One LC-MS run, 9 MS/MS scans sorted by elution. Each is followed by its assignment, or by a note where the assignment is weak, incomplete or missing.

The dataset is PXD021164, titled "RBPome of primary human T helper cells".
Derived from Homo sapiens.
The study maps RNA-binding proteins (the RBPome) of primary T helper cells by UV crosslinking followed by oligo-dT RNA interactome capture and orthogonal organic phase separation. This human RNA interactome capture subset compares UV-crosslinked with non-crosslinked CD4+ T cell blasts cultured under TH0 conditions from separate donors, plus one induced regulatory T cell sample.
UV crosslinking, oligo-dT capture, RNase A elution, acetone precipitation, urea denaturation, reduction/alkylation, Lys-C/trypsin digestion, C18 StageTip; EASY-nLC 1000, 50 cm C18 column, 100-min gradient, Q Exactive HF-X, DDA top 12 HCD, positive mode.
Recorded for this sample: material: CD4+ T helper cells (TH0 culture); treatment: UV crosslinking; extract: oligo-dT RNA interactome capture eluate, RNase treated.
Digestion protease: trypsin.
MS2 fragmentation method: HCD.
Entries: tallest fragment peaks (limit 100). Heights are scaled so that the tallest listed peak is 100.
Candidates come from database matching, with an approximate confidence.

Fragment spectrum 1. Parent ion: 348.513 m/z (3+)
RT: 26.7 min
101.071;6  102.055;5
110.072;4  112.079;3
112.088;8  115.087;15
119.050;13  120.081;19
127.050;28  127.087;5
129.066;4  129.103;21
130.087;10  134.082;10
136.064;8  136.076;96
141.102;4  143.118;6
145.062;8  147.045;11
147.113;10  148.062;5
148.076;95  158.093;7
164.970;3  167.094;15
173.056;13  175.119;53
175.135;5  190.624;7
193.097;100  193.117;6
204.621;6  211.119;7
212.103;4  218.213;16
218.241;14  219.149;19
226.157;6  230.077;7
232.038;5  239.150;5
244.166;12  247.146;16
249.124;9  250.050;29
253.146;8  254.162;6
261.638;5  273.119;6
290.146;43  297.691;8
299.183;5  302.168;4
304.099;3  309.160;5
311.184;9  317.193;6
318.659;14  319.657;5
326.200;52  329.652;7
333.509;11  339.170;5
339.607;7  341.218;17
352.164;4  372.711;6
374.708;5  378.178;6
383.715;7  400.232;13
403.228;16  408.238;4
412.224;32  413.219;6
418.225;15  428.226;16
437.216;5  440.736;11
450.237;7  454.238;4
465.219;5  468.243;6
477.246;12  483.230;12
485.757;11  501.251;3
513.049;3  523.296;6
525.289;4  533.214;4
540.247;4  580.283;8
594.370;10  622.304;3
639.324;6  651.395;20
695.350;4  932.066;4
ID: [Carbamidomethyl]-YGDGPRPPK
Conf.: weak, 40%
Also possible: YGD[Carbamidomethyl]GPRPPK, very weak, 35%
Localization is not certain.
Peaks accounted for for the first candidate: 147.113 y1, 244.166 y2, 341.218 y3, 594.370 y5, 297.691 y5²⁺, 651.395 y6, 326.200 y6²⁺, 383.715 y7²⁺, 412.224 y8²⁺, 352.164 b6²⁺, 129.103 y1-H2O, 130.087 y1-NH3, 226.157 y2-H2O, 374.708 y7-H2O²⁺, 193.097 a1, 230.077 GDG internal, 311.184 GPR internal, 408.238 GPRP internal, 112.088 imm(R-NH3), 136.076 imm(Y)

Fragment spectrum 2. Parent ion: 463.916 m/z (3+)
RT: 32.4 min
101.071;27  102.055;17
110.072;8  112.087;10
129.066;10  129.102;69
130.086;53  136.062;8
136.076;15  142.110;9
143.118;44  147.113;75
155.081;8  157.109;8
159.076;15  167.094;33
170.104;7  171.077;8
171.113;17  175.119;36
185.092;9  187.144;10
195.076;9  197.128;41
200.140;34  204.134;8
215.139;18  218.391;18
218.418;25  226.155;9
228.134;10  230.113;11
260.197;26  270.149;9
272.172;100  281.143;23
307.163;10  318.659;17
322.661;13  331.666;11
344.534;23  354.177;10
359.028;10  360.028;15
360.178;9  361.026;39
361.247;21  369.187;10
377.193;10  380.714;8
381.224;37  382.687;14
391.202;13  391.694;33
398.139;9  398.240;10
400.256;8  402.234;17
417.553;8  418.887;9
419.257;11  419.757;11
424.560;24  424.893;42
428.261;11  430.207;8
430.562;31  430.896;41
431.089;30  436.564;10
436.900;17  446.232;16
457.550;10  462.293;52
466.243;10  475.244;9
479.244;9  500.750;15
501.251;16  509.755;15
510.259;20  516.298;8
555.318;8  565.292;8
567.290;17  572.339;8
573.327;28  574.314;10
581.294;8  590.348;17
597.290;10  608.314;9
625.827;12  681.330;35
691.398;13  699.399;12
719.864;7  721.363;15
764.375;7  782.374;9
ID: ELRE[Carbamidomethyl]NTQTTIK
Conf.: moderate, 65%
Also possible: [Carbamidomethyl]-ELRENTQTTIK, very weak, 5%
Localization is not certain.
Peaks accounted for for the first candidate: 147.113 y1, 260.197 y2, 361.247 y3, 462.293 y4, 590.348 y5, 691.398 y6, 129.102 y1-H2O, 130.086 y1-NH3, 572.339 y5-H2O, 573.327 y5-NH3, 381.224 b3-H2O, 567.290 b4-H2O, 681.330 b5-H2O, 782.374 b6-H2O, 391.694 b6-H2O²⁺, 102.055 a1, 215.139 a2, 101.071 imm(Q), 112.087 imm(R-NH3)

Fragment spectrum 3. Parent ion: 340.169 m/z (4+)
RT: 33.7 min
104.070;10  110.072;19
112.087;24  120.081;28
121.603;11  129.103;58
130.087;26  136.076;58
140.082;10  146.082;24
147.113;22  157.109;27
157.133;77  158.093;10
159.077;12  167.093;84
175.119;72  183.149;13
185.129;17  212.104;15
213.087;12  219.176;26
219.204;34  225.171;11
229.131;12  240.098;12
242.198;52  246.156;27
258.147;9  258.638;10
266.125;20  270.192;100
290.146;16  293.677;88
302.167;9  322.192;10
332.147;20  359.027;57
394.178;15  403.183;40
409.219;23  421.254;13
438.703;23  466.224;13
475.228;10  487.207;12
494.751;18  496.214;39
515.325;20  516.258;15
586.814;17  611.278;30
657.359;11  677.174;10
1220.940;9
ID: RLPDAH[Carbamidomethyl]SDYAR
Conf.: weak, 40%
Peaks accounted for: 175.119 y1, 246.156 y2, 409.219 y3, 611.278 y5, 403.183 y6²⁺, 438.703 y7²⁺, 496.214 y8²⁺, 270.192 b2, 475.228 b8²⁺, 157.109 y1-H2O, 158.093 y1-NH3, 229.131 y2-NH3, 394.178 y6-H2O²⁺, 487.207 y8-H2O²⁺, 466.224 b8-H2O²⁺, 242.198 a2, 110.072 imm(H), 112.087 imm(R-NH3), 136.076 imm(Y)

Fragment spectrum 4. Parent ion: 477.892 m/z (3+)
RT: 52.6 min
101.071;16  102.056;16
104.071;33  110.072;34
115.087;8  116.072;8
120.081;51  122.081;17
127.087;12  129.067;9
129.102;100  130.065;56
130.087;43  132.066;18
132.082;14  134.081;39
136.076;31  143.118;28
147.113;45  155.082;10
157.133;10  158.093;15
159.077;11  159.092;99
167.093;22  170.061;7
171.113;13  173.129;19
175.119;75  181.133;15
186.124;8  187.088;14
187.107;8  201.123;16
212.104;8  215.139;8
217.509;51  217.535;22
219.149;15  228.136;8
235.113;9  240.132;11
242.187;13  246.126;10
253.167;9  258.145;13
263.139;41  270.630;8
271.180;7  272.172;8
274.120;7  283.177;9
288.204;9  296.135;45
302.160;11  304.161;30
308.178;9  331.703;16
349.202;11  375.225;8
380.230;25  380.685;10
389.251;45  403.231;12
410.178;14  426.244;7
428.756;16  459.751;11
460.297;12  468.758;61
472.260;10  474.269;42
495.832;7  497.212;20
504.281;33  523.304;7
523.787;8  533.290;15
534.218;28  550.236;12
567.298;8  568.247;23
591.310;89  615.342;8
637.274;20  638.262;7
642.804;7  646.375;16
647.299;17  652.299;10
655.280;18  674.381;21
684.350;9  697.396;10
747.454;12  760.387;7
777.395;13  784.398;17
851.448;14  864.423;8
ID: TH[Carbamidomethyl]NSASWSDTLR
Conf.: weak, 55%
Also possible: [Carbamidomethyl]-THNSASWSDTLR, very weak, 35%
Localization is not certain.
Protein: Granzyme A (GZMA, P12544)
Peaks accounted for for the first candidate: 175.119 y1, 288.204 y2, 389.251 y3, 504.281 y4, 591.310 y5, 777.395 y6, 864.423 y7, 296.135 b2, 410.178 b3, 497.212 b4, 568.247 b5, 655.280 b6, 158.093 y1-NH3, 271.180 y2-NH3, 186.124 y3-H2O²⁺, 380.685 y6-NH3²⁺, 550.236 b5-H2O, 637.274 b6-H2O, 638.262 b6-NH3, 110.072 imm(H), 159.092 imm(W)

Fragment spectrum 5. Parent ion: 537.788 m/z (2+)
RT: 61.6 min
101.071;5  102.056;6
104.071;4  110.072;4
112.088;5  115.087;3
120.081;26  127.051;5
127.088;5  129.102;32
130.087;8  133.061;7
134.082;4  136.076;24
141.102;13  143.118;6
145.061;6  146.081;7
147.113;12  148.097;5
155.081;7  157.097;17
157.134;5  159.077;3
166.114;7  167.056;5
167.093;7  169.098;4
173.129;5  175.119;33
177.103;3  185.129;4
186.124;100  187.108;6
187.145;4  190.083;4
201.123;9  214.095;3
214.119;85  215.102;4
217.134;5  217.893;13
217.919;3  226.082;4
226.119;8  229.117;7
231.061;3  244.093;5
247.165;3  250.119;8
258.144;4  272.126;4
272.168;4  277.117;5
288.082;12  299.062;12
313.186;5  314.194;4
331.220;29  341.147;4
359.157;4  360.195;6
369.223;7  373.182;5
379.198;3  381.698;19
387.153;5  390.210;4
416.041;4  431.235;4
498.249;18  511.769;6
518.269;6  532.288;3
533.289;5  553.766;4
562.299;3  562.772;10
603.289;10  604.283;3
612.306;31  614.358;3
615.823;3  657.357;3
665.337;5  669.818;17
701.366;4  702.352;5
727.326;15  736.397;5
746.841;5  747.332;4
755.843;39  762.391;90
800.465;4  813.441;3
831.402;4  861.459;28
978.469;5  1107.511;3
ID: [Carbamidomethyl]-GVVPFQAGSR
Conf.: moderate, 65%
Peaks accounted for: 175.119 y1, 390.210 y4, 518.269 y5, 665.337 y6, 762.391 y7, 381.698 y7²⁺, 861.459 y8, 431.235 y8²⁺, 214.119 b2, 313.186 b3, 373.182 y4-NH3, 186.124 a2, 101.071 imm(Q), 112.088 imm(R-NH3), 120.081 imm(F)

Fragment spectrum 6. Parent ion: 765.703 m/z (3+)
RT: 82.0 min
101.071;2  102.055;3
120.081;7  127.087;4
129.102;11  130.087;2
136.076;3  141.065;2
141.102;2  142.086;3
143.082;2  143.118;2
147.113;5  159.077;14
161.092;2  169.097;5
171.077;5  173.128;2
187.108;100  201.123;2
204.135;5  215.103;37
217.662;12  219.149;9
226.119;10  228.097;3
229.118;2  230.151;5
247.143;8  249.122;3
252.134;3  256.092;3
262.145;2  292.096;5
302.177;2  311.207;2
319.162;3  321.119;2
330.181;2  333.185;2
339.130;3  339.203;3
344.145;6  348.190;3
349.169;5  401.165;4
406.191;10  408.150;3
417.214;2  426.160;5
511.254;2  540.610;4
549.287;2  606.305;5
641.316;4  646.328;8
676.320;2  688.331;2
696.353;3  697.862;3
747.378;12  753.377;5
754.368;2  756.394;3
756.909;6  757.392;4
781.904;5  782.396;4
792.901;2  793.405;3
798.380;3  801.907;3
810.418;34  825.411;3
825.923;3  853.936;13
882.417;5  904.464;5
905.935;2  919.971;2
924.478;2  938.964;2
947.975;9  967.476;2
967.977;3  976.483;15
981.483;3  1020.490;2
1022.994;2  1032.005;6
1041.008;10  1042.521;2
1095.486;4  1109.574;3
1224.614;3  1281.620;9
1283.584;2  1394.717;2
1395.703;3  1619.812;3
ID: DVEGSTSPQIGDKVEFSISD[Carbamidomethyl]K
Conf.: moderate, 70%
Peaks accounted for: 147.113 y1, 319.162 y2, 406.191 y3, 606.305 y5, 753.377 y6, 882.417 y7, 981.483 y8, 1109.574 y9, 1224.614 y10, 1281.620 y11, 641.316 y11²⁺, 1394.717 y12, 697.862 y12²⁺, 1619.812 y14, 810.418 y14²⁺, 853.936 y15²⁺, 904.464 y16²⁺, 947.975 y17²⁺, 976.483 y18²⁺, 1041.008 y19²⁺, 215.103 b2, 344.145 b3, 401.165 b4, 129.102 y1-H2O, 130.087 y1-NH3, 801.907 y14-NH3²⁺, 938.964 y17-H2O²⁺, 967.476 y18-H2O²⁺, 967.977 y18-NH3²⁺, 1032.005 y19-H2O²⁺, 187.108 a2, 173.128 SI-CO internal, 201.123 SI internal, 226.119 PQ internal, 229.118 VE internal, 330.181 FSI-H2O internal, 339.203 PQI internal, 348.190 FSI internal, 511.254 PQIGD internal, 101.071 imm(Q), 102.055 imm(E), 120.081 imm(F)

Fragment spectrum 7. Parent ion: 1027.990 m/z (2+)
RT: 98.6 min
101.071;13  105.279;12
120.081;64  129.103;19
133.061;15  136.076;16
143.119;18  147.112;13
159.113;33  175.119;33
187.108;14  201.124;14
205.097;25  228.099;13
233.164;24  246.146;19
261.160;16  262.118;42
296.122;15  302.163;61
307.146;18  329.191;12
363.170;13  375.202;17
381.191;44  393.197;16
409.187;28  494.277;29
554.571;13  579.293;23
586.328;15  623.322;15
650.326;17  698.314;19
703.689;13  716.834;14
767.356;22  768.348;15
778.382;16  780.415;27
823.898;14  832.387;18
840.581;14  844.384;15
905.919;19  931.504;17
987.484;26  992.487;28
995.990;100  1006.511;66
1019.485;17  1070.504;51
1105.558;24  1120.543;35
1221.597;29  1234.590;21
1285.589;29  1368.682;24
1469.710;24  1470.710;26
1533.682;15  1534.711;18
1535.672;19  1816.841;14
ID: GFGFITFTNPEH[Carbamidomethyl]ASVAM[Oxidation]R
Conf.: weak, 55%
Also possible: GFGFITFTNPE[Carbamidomethyl]HASVAM[Oxidation]R, very weak, 20%
Localization is not certain.
Peaks accounted for for the first candidate: 175.119 y1, 393.197 y3, 579.293 y5, 650.326 y6, 1070.504 y9, 1285.589 y11, 716.834 y12²⁺, 767.356 y13²⁺, 823.898 y14²⁺, 205.097 b2, 262.118 b3, 409.187 b4, 623.322 b6, 329.191 y3-CH4SO, 586.328 y6-CH4SO, 780.415 y7-CH4SO, 1006.511 y9-CH4SO, 1120.543 y10-CH4SO, 1221.597 y11-CH4SO, 1469.710 y13-CH4SO, 381.191 a4, 995.990 p-CH4SO²⁺, 1019.485 p-NH3²⁺, 120.081 imm(F), 1470.710 y13-CH4SO iso1

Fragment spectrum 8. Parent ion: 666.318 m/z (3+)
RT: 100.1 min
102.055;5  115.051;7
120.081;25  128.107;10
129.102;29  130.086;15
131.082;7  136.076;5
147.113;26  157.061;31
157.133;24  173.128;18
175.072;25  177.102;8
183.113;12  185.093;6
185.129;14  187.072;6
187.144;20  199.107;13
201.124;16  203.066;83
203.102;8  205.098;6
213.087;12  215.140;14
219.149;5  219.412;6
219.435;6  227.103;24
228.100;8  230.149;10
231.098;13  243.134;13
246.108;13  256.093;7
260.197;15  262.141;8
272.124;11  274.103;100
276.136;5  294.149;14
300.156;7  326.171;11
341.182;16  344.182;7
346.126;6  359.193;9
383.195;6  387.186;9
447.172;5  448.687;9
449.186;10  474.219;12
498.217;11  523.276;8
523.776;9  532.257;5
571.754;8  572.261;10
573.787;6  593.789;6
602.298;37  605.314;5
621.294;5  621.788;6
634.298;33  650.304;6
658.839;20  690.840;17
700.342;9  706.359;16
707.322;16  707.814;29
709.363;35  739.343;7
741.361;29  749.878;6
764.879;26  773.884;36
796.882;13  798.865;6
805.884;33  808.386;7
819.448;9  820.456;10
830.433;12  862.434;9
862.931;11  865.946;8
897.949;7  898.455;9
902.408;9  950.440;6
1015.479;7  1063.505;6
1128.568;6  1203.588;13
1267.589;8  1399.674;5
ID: SDALETLGFLNHYQM[Oxidation]KN
Conf.: very strong, 98%
Calculated monoisotopic mass: 1995.9360 Da
Explained intensity: 48%
Protein: Heterogeneous nuclear ribonucleoprotein L (HNRNPL, P14866)
Peaks accounted for: 131.082 y2²⁺, 1063.505 y8, 532.257 y8²⁺, 1267.589 y10, 634.298 y10²⁺, 690.840 y11²⁺, 741.361 y12²⁺, 805.884 y13²⁺, 862.434 y14²⁺, 897.949 y15²⁺, 203.066 b2, 274.103 b3, 387.186 b4, 115.051 y1-H2O, 1203.588 y10-CH4SO, 602.298 y10-CH4SO²⁺, 658.839 y11-CH4SO²⁺, 709.363 y12-CH4SO²⁺, 773.884 y13-CH4SO²⁺, 796.882 y13-H2O²⁺, 830.433 y14-CH4SO²⁺, 865.946 y15-CH4SO²⁺, 256.093 b3-H2O, 498.217 b5-H2O, 175.072 a2, 246.108 a3, 359.193 a4, 300.156 DAL internal, 326.171 LET-H2O internal, 344.182 LET internal, 102.055 imm(E), 120.081 imm(F), 136.076 imm(Y), 862.931 y14²⁺ iso1, 898.455 y15²⁺ iso1

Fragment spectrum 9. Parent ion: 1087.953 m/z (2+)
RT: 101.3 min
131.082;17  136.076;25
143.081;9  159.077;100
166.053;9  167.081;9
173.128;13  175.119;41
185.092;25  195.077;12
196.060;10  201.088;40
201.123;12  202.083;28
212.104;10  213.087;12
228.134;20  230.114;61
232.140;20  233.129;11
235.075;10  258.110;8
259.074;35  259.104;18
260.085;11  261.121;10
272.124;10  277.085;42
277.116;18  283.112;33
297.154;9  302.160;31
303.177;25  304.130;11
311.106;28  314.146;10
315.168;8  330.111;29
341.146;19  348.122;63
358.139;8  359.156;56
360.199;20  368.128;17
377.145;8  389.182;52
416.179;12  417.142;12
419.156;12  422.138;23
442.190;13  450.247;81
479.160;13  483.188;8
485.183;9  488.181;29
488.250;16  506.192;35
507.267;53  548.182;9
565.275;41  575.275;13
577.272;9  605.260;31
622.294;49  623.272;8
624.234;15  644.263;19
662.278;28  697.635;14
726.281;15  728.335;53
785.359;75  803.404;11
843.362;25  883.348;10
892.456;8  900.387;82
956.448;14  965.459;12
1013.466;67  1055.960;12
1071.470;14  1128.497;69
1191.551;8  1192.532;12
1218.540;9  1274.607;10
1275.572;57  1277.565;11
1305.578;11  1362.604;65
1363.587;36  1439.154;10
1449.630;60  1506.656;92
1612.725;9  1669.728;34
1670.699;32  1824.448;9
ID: SAAEM[Oxidation]YGSSFDLDYD[Carbamidomethyl]FQR
Conf.: weak, 40%
Also possible: SAAEM[Oxidation]YGSSFDLD[Carbamidomethyl]YDFQR, very weak, 25%; SAAEM[Oxidation]YGSSFD[Carbamidomethyl]LDYDFQR, very weak, 5%
Localization is not certain.
Peaks accounted for for the first candidate: 175.119 y1, 303.177 y2, 450.247 y3, 622.294 y4, 785.359 y5, 900.387 y6, 1013.466 y7, 1128.497 y8, 1275.572 y9, 1362.604 y10, 1449.630 y11, 1506.656 y12, 1669.728 y13, 159.077 b2, 230.114 b3, 359.156 b4, 506.192 b5, 726.281 b7, 212.104 b3-H2O, 341.146 b4-H2O, 488.181 b5-H2O, 605.260 b6-CH4SO, 662.278 b7-CH4SO, 131.082 a2, 1055.960 p-CH4SO²⁺, 143.081 AA internal, 201.088 AE internal, 259.074 EM[Oxidation]-H2O internal, 272.124 AAE internal, 277.085 EM[Oxidation] internal, 283.112 M[Oxidation]Y-CO internal, 311.106 M[Oxidation]Y internal, 330.111 AEM[Oxidation]-H2O internal, 348.122 AEM[Oxidation] internal, 368.128 M[Oxidation]YG internal, 483.188 YD[Carbamidomethyl]F internal, 136.076 imm(Y)